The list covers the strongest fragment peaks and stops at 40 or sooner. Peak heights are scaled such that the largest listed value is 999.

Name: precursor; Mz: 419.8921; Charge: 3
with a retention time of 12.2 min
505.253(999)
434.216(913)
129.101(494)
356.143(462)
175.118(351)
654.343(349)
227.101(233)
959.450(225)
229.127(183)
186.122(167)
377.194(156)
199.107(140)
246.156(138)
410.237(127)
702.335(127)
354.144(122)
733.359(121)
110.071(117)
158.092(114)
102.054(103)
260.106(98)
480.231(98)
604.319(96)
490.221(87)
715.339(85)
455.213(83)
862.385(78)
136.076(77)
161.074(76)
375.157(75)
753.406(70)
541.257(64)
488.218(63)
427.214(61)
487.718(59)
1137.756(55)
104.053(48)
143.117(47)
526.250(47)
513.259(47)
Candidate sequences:
1. LGKPEEVAGMAR (very strong)
Precursor mass error: -0.2 ppm
Bond coverage: 8 of 11
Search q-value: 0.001
Protein match: 3-oxoacyl-[acyl-carrier-protein] reductase (FABG, B7G1R8)
Residues: 216-227
Protein's organism: Phaeodactylum tricornutum
Neutral mass: 1256.654 Da
Residues the ladder does not order: L1-K3, P4-E5
Explained peaks:
- 102.054: imm E
- 104.053: imm M
- 143.117: a2
- 158.092: y1-NH3
- 175.118: y1
- 186.122: int. GK
- 199.107: int. PE-CO
- 227.101: int. PE
- 229.127: y2-NH3
- 246.156: y2
- 260.106: int. AGM
- 356.143: int. PEE
- 377.194: y3
- 434.216: y4
- 455.213: int. PEEV
- 480.231: y9 2+
- 488.218: y5-NH3
- 505.253: y5
- 526.250: int. PEEVA
- 604.319: y6
- 654.343: b6
- 733.359: y7
- 753.406: b7
- 959.450: y9

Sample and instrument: Material from Phaeodactylum tricornutum CCAP 1055/1 was analysed. Sample conditions: strain: CCAP 1055/1; material: cells, soluble lysate fraction; extract: anti-Rubisco co-immunoprecipitation; treatment: DSP crosslinking. Digestion was done with trypsin. The measurements used Q Exactive as the mass spectrometer and HCD for fragmentation.